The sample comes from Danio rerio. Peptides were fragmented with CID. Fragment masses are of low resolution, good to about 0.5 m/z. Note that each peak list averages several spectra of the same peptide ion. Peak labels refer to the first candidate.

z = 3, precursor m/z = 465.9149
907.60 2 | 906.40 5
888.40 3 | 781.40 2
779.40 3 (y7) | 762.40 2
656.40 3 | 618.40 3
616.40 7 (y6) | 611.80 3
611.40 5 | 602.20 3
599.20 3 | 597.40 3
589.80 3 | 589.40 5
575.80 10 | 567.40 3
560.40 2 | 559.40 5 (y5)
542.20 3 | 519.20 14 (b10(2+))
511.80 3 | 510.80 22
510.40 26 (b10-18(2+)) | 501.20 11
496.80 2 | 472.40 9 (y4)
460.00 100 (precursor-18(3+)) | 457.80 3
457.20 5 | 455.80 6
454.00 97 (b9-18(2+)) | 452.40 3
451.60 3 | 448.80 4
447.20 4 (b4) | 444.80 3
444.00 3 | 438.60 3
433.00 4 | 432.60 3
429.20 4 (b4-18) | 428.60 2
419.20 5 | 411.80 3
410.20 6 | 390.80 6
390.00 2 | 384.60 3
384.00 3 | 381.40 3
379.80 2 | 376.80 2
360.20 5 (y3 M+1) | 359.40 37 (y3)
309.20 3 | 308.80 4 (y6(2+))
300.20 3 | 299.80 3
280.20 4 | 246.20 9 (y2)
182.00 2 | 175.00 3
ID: EVAM(+15.99)LGYGSLIAR [99%]
Mods: oxidation on M4
Elemental formula: C61H102N16O19S
Bonds covered: 7 of 12
Order taken from the database: E1-M4, L5-G6, A12-R13